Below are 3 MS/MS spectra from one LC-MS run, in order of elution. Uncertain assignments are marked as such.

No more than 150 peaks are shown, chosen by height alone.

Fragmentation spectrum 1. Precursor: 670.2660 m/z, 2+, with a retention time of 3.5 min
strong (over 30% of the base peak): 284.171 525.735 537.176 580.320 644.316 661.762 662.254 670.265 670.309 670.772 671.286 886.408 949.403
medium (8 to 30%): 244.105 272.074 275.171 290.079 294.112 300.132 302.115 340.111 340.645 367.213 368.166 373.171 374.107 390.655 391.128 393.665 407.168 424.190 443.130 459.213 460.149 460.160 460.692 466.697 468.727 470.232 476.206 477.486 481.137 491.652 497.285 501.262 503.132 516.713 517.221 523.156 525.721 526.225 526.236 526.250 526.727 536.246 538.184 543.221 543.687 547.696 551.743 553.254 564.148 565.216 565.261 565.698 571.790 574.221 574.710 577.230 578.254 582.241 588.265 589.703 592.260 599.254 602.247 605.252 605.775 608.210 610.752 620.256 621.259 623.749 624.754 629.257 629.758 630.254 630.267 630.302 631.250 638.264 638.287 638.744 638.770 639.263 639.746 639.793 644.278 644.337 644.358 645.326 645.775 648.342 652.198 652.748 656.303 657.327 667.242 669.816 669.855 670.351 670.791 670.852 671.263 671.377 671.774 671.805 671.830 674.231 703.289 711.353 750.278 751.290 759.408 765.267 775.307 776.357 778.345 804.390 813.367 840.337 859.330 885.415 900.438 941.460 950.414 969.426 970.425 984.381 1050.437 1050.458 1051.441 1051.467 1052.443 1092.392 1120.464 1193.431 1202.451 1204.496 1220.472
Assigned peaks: 284.171 -> y2+ +HK | 497.285 -> y4+ +NV | 644.316 -> y5+ +M(+15.99) | 949.403 -> y7+ +C(+71.04)M | 1050.458 -> y8+ +T | 525.735 -> y8++ | 290.079 -> b2+ +C(+71.04)D | 391.128 -> b3+ +T | 1193.431 -> b9+ | 580.320 -> y5-CH4SO+ | 466.697 -> y7-NH3++ | 517.221 -> y8-NH3++ | 272.074 -> b2-H2O+ | 638.264 -> parent-CH4SO++ | 661.762 -> parent-NH3++ | 670.265 -> parent++ | 526.236 -> y8++ isotope | 670.772 -> parent++ isotope | 950.414 -> y7+ isotope | 1051.467 -> y8+ isotope
Peptide: C(+71.04)DTC(+71.04)MM(+15.99)NVHK
Assignment confidence: probable
Alternatives: C(+71.04)DTC(+71.04)M(+15.99)MNVHK, unlikely
The fragments leave the site open.
Modifications: propionamide on C1, propionamide on C4 and oxidation on M6 | Cleavages seen: 6 of 9 | Residues the ladder does not order: C1-D2, C4-M5, N7-V8

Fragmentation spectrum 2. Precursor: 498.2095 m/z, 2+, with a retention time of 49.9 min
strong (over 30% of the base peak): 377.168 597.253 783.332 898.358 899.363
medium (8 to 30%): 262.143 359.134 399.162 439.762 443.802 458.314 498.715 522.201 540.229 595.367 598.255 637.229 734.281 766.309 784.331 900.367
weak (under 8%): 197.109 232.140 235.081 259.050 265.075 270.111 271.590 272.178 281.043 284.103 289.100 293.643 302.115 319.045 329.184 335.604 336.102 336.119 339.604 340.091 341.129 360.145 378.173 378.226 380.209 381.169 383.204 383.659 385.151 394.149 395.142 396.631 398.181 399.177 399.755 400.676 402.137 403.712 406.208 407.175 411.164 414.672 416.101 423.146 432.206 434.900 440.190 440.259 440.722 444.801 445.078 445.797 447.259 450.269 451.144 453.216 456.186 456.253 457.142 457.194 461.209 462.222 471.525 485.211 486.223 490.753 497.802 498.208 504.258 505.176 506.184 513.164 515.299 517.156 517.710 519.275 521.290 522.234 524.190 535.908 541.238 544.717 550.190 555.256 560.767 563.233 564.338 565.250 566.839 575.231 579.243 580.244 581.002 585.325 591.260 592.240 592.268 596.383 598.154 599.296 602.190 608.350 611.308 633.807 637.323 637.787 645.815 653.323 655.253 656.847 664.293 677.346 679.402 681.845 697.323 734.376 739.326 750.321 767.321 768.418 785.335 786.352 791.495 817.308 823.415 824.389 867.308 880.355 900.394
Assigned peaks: 262.143 -> y2+ +DK | 377.168 -> y3+ +D | 540.229 -> y4+ +Y | 597.253 -> y5+ +G | 783.332 -> y6+ +W | 898.358 -> y7+ +D | 399.162 -> b3+ +PDW | 456.186 -> b4+ +G | 734.281 -> b6+ +YD | 360.145 -> y3-NH3+ | 579.243 -> y5-H2O+ | 766.309 -> y6-NH3+ | 383.659 -> y6-NH3++ | 880.355 -> y7-H2O+ | 498.208 -> parent++ | 302.115 -> internal DW | 336.119 -> internal GYD | 359.134 -> internal DWG | 407.175 -> internal WGY | 451.144 -> internal GYDD | 522.201 -> internal DWGY | 378.173 -> y3+ isotope | 541.238 -> y4+ isotope | 598.255 -> y5+ isotope | 784.331 -> y6+ isotope | 785.335 -> y6+ 2nd isotope | 899.363 -> y7+ isotope | 900.367 -> y7+ 2nd isotope
Peptide: PDWGYDDK
Assignment confidence: confident
Alternatives: -
Modifications: none | Cleavages seen: 6 of 7 | Residues the ladder does not order: D7-K8

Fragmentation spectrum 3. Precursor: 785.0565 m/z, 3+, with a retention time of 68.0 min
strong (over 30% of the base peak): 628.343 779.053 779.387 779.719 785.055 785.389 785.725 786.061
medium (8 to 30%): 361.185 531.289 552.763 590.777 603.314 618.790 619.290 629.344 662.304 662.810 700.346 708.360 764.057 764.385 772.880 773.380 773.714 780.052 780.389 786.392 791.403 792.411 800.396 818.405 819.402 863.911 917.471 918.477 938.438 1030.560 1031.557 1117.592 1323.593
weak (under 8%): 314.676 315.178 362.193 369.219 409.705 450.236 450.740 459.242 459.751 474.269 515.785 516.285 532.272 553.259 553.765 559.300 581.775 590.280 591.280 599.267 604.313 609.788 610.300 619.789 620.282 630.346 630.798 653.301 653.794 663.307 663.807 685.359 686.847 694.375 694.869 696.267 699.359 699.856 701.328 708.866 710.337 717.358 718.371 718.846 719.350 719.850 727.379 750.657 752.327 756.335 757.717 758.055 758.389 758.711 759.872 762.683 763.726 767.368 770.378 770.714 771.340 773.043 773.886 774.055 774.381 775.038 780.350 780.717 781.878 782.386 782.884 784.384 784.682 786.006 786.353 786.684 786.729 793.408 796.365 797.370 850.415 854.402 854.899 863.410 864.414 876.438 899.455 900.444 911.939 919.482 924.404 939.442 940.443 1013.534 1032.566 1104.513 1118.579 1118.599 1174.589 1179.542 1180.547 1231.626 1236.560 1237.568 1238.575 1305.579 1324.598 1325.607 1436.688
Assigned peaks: none
Peptide: no peptide assigned

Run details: The sample is from Homo sapiens. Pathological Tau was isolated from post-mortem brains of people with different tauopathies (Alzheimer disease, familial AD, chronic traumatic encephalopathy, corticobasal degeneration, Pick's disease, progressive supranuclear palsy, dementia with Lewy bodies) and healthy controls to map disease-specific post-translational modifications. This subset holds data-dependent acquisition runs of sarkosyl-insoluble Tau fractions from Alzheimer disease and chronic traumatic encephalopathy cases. Experimental condition: material: cerebral cortex; clinical group: chronic traumatic encephalopathy; extract: sarkosyl-insoluble fraction. The protease here was trypsin. Spectra from timsTOF Pro.